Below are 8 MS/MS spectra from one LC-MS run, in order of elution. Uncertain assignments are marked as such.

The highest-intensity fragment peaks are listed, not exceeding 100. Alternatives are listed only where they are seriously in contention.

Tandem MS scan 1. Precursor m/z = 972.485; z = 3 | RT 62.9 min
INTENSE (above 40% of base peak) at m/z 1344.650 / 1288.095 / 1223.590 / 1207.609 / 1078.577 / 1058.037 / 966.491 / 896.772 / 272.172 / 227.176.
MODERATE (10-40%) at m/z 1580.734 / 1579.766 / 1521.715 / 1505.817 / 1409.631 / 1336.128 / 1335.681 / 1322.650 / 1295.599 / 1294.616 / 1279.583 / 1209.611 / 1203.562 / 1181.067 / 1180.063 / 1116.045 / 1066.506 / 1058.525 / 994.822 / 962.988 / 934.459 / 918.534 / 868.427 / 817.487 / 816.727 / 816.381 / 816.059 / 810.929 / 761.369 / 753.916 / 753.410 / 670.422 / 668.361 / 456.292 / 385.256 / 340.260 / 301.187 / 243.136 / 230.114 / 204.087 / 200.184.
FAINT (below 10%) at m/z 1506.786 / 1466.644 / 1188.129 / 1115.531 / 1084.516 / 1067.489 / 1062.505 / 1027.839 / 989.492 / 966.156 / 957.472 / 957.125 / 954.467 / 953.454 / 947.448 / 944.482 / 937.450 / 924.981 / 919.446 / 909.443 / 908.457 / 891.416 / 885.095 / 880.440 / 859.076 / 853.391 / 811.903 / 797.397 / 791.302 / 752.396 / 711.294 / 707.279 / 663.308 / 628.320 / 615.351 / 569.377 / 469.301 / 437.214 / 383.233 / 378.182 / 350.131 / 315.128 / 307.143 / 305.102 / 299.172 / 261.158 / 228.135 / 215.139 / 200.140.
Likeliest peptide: IILESEDHEIDDGLKEC[Carbamidomethyl]TFTLAIPR with an M+1 precursor
Match confidence: 99%
Not ruled out: n/a
Calculated monoisotopic mass: 2913.4430 Da
Species: Psylliodes chrysocephalus
Interpreted peaks:
| m/z | ion |
|---|---|
| 215.14 | int TL |
| 227.18 | b2 |
| 243.14 | int LE |
| 272.17 | y2 |
| 340.26 | b3 |
| 385.26 | y3 |
| 456.29 | y4 |
| 469.30 | b4 |
| 569.38 | y5 |
| 668.36 | y11^2 |
| 670.42 | y6 |
| 753.41 | y13^2 |
| 753.92 | y13^2 M+1 |
| 810.93 | y14^2 |
| 817.49 | y7 |
| 859.08 | y22^3 |
| 868.43 | y15^2 |
| 896.77 | y23^3 |
| 918.53 | y8 |
| 919.45 | b8-H2O |
| 924.98 | y16^2 |
| 934.46 | y24^3 |
| 937.45 | b8 |
| 966.16 | prec-H2O^3 |
| 966.49 | prec-NH3^3 |
| 989.49 | y17^2 |
| 1058.04 | y18^2 |
| 1066.51 | b9 |
| 1078.58 | y9 |
| 1115.53 | y19^2 |
| 1180.06 | y20^2 |
| 1207.61 | y10 |
| 1223.59 | y21^2 |
| 1279.58 | y22-NH3^2 |
| 1288.10 | y22^2 |
| 1294.62 | b11 |
| 1336.13 | y23-NH3^2 |
| 1344.65 | y23^2 |
| 1409.63 | b12 |
| 1466.64 | b13 |
| 1505.82 | y13 |
| 1579.77 | b14 |

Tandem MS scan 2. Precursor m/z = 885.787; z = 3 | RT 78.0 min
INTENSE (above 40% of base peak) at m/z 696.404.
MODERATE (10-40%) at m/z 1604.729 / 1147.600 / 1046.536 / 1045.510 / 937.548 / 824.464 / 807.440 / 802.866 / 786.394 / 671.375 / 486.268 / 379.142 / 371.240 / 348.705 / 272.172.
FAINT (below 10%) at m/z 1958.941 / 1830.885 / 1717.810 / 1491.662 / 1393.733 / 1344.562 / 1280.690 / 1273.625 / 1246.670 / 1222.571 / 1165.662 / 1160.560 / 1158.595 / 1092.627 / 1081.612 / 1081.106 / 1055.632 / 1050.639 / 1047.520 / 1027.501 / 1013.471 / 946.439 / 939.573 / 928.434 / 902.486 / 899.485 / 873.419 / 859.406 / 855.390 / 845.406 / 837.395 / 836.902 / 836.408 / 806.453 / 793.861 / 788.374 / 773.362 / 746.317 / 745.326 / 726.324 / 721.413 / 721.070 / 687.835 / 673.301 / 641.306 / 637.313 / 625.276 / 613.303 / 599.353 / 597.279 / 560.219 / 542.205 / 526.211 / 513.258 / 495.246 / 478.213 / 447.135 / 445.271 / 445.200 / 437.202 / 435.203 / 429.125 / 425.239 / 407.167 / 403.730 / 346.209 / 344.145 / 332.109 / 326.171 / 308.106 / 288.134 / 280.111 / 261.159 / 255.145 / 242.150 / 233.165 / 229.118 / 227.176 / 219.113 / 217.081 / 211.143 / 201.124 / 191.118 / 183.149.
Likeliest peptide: IFDQHFGTVLDTDDLLQPIDVPR with an M+1 precursor
Match confidence: 99%
Not ruled out: n/a
Calculated monoisotopic mass: 2653.3388 Da
Species: Psylliodes chrysocephalus
Interpreted peaks:
| m/z | ion |
|---|---|
| 183.15 | int PI-CO |
| 201.12 | int TV |
| 211.14 | int PI |
| 217.08 | int DT |
| 227.18 | int LL |
| 229.12 | int LD |
| 233.17 | a2 |
| 242.15 | int LQ |
| 255.15 | y2-NH3 |
| 261.16 | b2 |
| 272.17 | y2 |
| 326.17 | int PID |
| 332.11 | int DTD |
| 344.15 | int DDL |
| 348.71 | y6^2 |
| 371.24 | y3 |
| 403.73 | y7-H2O^2 |
| 425.24 | int PIDV |
| 447.14 | int DTDD |
| 486.27 | y4 |
| 599.35 | y5 |
| 637.31 | b11^2 |
| 641.31 | b5 |
| 687.84 | b12^2 |
| 696.40 | y6 |
| 788.37 | b6 |
| 793.86 | b14-H2O^2 |
| 802.87 | b14^2 |
| 806.45 | y7-H2O |
| 807.44 | y7-NH3 |
| 824.46 | y7 |
| 859.41 | b15^2 |
| 928.43 | b8-H2O |
| 937.55 | y8 |
| 946.44 | b8 |
| 1027.50 | b9-H2O |
| 1045.51 | b9 |
| 1050.64 | y9 |
| 1158.60 | b10 |
| 1165.66 | y10 |
| 1273.63 | b11 |
| 1280.69 | y11 |
| 1604.73 | b14 |
| 1717.81 | b15 |
| 1830.89 | b16 |
| 1958.94 | b17 |

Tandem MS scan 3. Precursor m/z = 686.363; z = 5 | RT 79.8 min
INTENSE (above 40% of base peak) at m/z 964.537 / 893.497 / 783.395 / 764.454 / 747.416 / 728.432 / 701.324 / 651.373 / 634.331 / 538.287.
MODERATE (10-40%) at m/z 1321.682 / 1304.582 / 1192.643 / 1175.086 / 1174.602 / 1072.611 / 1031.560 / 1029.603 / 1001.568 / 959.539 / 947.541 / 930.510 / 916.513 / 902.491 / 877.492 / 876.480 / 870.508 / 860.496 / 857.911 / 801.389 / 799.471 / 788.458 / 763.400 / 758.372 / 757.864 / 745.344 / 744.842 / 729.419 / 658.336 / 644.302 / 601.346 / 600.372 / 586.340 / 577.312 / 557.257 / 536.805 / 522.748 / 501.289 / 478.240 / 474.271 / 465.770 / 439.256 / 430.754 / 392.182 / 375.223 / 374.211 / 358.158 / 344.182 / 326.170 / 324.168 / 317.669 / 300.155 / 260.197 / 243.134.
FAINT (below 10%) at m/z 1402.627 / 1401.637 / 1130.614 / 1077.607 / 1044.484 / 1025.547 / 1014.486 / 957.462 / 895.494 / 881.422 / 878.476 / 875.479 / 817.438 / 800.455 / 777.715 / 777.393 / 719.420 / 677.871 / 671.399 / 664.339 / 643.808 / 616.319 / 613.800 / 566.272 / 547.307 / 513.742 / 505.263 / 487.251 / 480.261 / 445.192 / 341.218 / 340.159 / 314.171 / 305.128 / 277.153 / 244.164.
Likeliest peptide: HSVPGVGLISPPPHHDIYSIEDLAELIYDLK with an M+3 precursor
Match confidence: 99%
Not ruled out: n/a
Calculated monoisotopic mass: 3423.7715 Da
Species: Psylliodes chrysocephalus
Interpreted peaks:
| m/z | ion |
|---|---|
| 243.13 | int IE |
| 260.20 | y2 |
| 277.15 | int IY |
| 300.16 | int DLA |
| 314.17 | int LAE |
| 317.67 | b7^2 |
| 324.17 | b3 |
| 358.16 | int IED |
| 374.21 | b8^2 |
| 375.22 | y3 |
| 392.18 | int DIY |
| 430.75 | b9^2 |
| 445.19 | int SIED |
| 474.27 | b10^2 |
| 478.24 | b5 |
| 505.26 | int LIYD |
| 538.29 | y4 |
| 577.31 | b6 |
| 616.32 | b7-H2O |
| 634.33 | b7 |
| 651.37 | y5 |
| 664.34 | b19^3 |
| 719.42 | a8 |
| 747.42 | b8 |
| 764.45 | y6 |
| 783.40 | b22^3 |
| 860.50 | b9 |
| 875.48 | y7-H2O |
| 876.48 | y7-NH3 |
| 893.50 | y7 |
| 947.54 | b10 |
| 964.54 | y8 |
| 1077.61 | y9 |
| 1174.60 | b22^2 |
| 1192.64 | y10 |
| 1321.68 | y11 |

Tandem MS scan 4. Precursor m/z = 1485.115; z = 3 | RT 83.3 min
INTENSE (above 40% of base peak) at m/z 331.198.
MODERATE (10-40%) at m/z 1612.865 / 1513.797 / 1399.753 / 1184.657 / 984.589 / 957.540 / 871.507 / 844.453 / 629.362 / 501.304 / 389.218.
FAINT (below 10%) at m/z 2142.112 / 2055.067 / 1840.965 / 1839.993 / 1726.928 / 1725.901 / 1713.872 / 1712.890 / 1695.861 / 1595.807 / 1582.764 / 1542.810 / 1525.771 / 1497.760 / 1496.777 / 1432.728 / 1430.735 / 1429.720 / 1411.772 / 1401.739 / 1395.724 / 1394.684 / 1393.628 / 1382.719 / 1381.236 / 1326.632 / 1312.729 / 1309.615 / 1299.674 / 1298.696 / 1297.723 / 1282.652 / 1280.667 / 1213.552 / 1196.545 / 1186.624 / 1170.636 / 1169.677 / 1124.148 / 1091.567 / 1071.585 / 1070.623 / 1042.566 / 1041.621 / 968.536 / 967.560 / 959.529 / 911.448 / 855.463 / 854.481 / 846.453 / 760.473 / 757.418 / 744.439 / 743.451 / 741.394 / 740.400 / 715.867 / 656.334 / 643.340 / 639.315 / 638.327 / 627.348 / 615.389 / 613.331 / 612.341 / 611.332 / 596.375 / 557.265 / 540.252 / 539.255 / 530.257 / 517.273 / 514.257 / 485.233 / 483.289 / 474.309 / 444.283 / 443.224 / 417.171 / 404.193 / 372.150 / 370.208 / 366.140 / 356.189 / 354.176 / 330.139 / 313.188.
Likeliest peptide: FQLILQQIGQQNMGLNQELLSSQNIVNSQNILSQQGLPSK with an M+2 precursor
Match confidence: 45%
Not ruled out: FQLILQQIGQQNMGLN[Deamidated]QELLSSQNIVNSQNILSQQGLPSK with an M+1 precursor (confidence 40%); FQLILQQIGQQNMGLNQ[Deamidated]ELLSSQNIVNSQNILSQQGLPSK with an M+1 precursor (confidence 10%)
A deamidated peptide is hard to tell from a heavier isotope of the unmodified one.
Species: Psylliodes chrysocephalus
Interpreted peaks, taking the likeliest candidate:
| m/z | ion |
|---|---|
| 313.19 | y3-H2O |
| 330.14 | int SQN |
| 331.20 | y3 |
| 370.21 | y7-H2O^2 |
| 372.15 | int NQE |
| 389.22 | b3 |
| 417.17 | int SSQN |
| 443.22 | int SQNI |
| 444.28 | y4 |
| 483.29 | y5-H2O |
| 485.23 | int LNQE |
| 501.30 | y5 |
| 612.34 | y6-NH3 |
| 615.39 | b5 |
| 629.36 | y6 |
| 740.40 | y7-NH3 |
| 743.45 | b6 |
| 757.42 | y7 |
| 844.45 | y8 |
| 854.48 | b7-NH3 |
| 871.51 | b7 |
| 957.54 | y9 |
| 967.56 | b8-NH3 |
| 984.59 | b8 |
| 1041.62 | b9 |
| 1070.62 | y10 |
| 1169.68 | b10 |
| 1184.66 | y11 |
| 1297.72 | b11 |
| 1312.73 | y12 |
| 1382.72 | y13-NH3 |
| 1399.75 | y13 |
| 1411.77 | b12 |
| 1496.78 | y14-NH3 |
| 1513.80 | y14 |
| 1525.77 | b13-NH3 |
| 1542.81 | b13 |
| 1612.87 | y15 |
| 1712.89 | b15 |
| 1839.99 | y17 |
| 2055.07 | y19 |
| 2142.11 | y20 |

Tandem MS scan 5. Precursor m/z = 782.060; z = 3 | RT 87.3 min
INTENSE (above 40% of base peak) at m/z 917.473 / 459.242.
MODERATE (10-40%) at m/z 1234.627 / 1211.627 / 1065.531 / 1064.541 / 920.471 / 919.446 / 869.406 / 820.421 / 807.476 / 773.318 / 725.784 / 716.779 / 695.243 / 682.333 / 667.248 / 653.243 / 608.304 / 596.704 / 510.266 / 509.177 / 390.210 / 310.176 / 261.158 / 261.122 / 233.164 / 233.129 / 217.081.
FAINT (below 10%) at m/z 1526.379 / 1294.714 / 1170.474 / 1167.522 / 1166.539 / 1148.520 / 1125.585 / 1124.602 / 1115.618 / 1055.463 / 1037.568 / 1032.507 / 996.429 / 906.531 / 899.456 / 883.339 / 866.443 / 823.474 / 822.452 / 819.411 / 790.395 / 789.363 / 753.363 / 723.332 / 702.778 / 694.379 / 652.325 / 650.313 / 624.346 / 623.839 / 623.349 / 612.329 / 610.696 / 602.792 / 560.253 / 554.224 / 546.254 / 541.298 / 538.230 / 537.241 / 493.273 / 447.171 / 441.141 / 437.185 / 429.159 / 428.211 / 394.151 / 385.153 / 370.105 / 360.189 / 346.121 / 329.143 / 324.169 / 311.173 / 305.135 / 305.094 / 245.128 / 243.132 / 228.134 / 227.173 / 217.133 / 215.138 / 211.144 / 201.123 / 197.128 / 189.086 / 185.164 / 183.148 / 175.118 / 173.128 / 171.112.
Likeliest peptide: TDETLYC[Carbamidomethyl]LLGIFPPANIDYK with an M+1 precursor
Match confidence: 99%
Not ruled out: n/a
Calculated monoisotopic mass: 2342.1504 Da
Species: Psylliodes chrysocephalus
Interpreted peaks:
| m/z | ion |
|---|---|
| 189.09 | a2 |
| 217.08 | b2 |
| 310.18 | y2 |
| 346.12 | b3 |
| 429.16 | b4-H2O |
| 437.19 | int LYC[Carbamidomethyl] |
| 447.17 | b4 |
| 459.24 | y8^2 |
| 493.27 | int PPANI |
| 538.23 | int TLYC[Carbamidomethyl] |
| 560.25 | b5 |
| 608.30 | int PPANID |
| 652.33 | y5 |
| 723.33 | b6 |
| 820.42 | y7 |
| 883.34 | b7 |
| 899.46 | y8-H2O |
| 917.47 | y8 |
| 996.43 | b8 |
| 1064.54 | y9 |
| 1148.52 | b10-H2O |
| 1166.54 | b10 |
| 1234.63 | y11 |

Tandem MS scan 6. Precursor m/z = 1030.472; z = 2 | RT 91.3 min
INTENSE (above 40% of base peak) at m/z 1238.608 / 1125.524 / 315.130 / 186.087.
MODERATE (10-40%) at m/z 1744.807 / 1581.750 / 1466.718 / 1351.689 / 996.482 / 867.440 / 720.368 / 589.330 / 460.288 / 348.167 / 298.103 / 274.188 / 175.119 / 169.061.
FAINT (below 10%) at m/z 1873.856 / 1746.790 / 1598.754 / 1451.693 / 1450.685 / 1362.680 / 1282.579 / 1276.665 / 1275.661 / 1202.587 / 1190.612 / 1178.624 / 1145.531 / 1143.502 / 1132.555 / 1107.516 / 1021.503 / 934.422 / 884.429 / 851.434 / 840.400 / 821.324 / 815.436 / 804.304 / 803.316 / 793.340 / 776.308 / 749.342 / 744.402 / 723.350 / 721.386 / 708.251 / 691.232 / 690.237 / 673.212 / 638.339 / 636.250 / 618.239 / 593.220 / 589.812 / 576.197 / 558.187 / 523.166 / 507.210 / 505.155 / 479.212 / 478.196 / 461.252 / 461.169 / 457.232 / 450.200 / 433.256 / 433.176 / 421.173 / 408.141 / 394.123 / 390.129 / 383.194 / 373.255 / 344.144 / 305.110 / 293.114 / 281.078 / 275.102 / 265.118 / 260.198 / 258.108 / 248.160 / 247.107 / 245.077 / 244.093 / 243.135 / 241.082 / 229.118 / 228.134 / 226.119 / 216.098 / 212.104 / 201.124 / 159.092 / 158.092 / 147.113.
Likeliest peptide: GQEYDDLIEEFMESVVR with an M+1 precursor
Match confidence: 99%
Not ruled out: n/a
Calculated monoisotopic mass: 2057.9252 Da
Species: Psylliodes chrysocephalus
Interpreted peaks:
| m/z | ion |
|---|---|
| 158.09 | a2 |
| 169.06 | b2-NH3 |
| 175.12 | y1 |
| 186.09 | b2 |
| 201.12 | int DL-CO |
| 229.12 | int DL |
| 243.14 | int IE |
| 258.11 | int QE |
| 265.12 | int EY-CO |
| 274.19 | y2 |
| 275.10 | int EY-H2O |
| 293.11 | int EY |
| 298.10 | b3-NH3 |
| 315.13 | b3 |
| 344.14 | int DDL |
| 373.26 | y3 |
| 390.13 | int EYD-H2O |
| 394.12 | int YDD |
| 408.14 | int EYD |
| 421.17 | int QEY |
| 450.20 | a4 |
| 457.23 | int DDLI |
| 460.29 | y4 |
| 461.17 | b4-NH3 |
| 478.20 | b4 |
| 507.21 | int YDDL |
| 523.17 | int EYDD |
| 576.20 | b5-NH3 |
| 589.33 | y5 |
| 593.22 | b5 |
| 690.24 | b6-H2O |
| 708.25 | b6 |
| 720.37 | y6 |
| 793.34 | a7 |
| 803.32 | b7-H2O |
| 804.30 | b7-NH3 |
| 821.32 | b7 |
| 867.44 | y7 |
| 934.42 | b8 |
| 996.48 | y8 |
| 1107.52 | y9-H2O |
| 1125.52 | y9 |
| 1238.61 | y10 |
| 1351.69 | y11 |
| 1466.72 | y12 |
| 1581.75 | y13 |
| 1744.81 | y14 |
| 1873.86 | y15 |

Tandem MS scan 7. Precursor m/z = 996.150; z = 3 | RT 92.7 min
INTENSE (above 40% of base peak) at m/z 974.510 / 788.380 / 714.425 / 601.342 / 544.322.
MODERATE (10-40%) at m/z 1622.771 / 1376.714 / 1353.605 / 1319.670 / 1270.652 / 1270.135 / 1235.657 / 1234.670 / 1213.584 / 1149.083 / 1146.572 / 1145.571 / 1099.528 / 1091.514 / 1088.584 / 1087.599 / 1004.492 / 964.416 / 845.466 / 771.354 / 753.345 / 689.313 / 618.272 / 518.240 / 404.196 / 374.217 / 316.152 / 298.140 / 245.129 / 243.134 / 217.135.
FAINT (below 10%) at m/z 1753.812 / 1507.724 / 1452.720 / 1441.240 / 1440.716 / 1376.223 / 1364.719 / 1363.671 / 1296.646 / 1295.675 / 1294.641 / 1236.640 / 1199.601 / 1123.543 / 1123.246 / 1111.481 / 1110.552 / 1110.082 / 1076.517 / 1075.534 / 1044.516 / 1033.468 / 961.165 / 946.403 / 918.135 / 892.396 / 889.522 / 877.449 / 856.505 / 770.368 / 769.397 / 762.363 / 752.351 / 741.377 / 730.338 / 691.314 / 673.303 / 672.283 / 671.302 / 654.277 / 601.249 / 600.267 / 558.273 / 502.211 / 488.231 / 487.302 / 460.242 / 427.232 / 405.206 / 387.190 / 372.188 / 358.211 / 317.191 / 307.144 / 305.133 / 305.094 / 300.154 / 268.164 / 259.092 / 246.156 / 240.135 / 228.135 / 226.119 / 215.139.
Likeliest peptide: AVSTESNVPFLSMN[Deamidated]GSEFIEMIGGLGAAR with an M+1 precursor
Match confidence: 90%
Not ruled out: n/a
Calculated monoisotopic mass: 2984.4260 Da
Species: Psylliodes chrysocephalus
Interpreted peaks:
| m/z | ion |
|---|---|
| 215.14 | int IE-CO |
| 217.14 | int PF-CO |
| 228.14 | int IGG |
| 240.14 | b3-H2O |
| 243.13 | int IE |
| 245.13 | int PF |
| 246.16 | y2 |
| 317.19 | y3 |
| 358.21 | int PFL |
| 374.22 | y4 |
| 460.24 | a5 |
| 487.30 | y5 |
| 488.23 | b5 |
| 544.32 | y6 |
| 601.34 | y7 |
| 671.30 | b7-H2O |
| 672.28 | b7-NH3 |
| 689.31 | b7 |
| 691.31 | int PFLSMN[Deamidated] |
| 714.43 | y8 |
| 770.37 | b8-H2O |
| 771.35 | b8-NH3 |
| 788.38 | b8 |
| 845.47 | y9 |
| 974.51 | y10 |
| 1087.60 | y11 |
| 1099.53 | y21^2 |
| 1145.57 | b11 |
| 1146.57 | b11 M+1 |
| 1149.08 | y22^2 |
| 1234.67 | y12 |
| 1363.67 | b13 |
| 1622.77 | y16 |
| 1753.81 | y17 |

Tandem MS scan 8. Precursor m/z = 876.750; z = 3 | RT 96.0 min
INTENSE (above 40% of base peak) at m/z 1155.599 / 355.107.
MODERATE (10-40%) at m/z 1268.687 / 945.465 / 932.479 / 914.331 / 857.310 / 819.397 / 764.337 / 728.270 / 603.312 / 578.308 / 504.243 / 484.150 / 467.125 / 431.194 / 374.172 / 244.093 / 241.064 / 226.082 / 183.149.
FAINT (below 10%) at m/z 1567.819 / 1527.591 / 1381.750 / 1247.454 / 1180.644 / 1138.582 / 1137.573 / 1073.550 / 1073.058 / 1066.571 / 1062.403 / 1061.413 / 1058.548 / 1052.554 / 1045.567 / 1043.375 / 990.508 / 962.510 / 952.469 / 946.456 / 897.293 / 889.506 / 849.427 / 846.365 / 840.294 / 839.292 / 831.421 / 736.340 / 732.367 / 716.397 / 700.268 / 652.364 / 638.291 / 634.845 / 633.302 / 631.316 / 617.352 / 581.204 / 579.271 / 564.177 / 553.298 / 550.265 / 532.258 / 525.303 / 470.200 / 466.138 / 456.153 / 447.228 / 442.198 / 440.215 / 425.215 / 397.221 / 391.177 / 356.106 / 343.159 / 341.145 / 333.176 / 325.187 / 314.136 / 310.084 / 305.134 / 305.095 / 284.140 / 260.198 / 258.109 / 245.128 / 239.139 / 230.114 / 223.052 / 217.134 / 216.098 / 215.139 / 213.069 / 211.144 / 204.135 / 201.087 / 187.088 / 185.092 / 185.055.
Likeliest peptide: C[Pyro-carbamidomethyl]PNEPFEGFWILPINDLVGNEGK
Match confidence: 75%
Not ruled out: n/a
Interpreted peaks:
| m/z | ion |
|---|---|
| 183.15 | int LP-CO |
| 204.14 | y2 |
| 211.14 | int LP |
| 213.07 | a2 |
| 216.10 | int NE-CO |
| 217.13 | int PF-CO |
| 223.05 | b2-H2O |
| 226.08 | int NE-H2O |
| 241.06 | b2 |
| 244.09 | int NE |
| 245.13 | int PF |
| 325.19 | int PIN |
| 333.18 | y3 |
| 341.15 | int PNE |
| 343.16 | int IND |
| 355.11 | b3 |
| 374.17 | int EPF |
| 391.18 | int GFW |
| 431.19 | int PFEG |
| 440.22 | int PIND |
| 447.23 | y4 |
| 456.15 | a4 |
| 466.14 | b4-H2O |
| 467.13 | b4-NH3 |
| 484.15 | b4 |
| 504.24 | y5 |
| 553.30 | int PINDL |
| 564.18 | b5-NH3 |
| 578.31 | y11^2 |
| 581.20 | b5 |
| 603.31 | y6 |
| 634.85 | y12^2 |
| 652.36 | int PINDLV |
| 716.40 | y7 |
| 728.27 | b6 |
| 764.34 | int PFEGFW |
| 831.42 | y8 |
| 839.29 | b7-H2O |
| 840.29 | b7-NH3 |
| 857.31 | b7 |
| 897.29 | b8-NH3 |
| 914.33 | b8 |
| 945.47 | y9 |
| 1043.38 | b9-H2O |
| 1058.55 | y10 |
| 1061.41 | b9 |
| 1073.06 | y19^2 |
| 1137.57 | y20^2 |
| 1138.58 | y11-NH3 |
| 1155.60 | y11 |
| 1268.69 | y12 |
| 1381.75 | y13 |
| 1567.82 | y14 |

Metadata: The sample comes from Psylliodes chrysocephalus. Sample details: material: whole body, adult females (pool of 4). Proteins were digested with trypsin. Peptides were fragmented with HCD and the spectra were recorded on Q Exactive.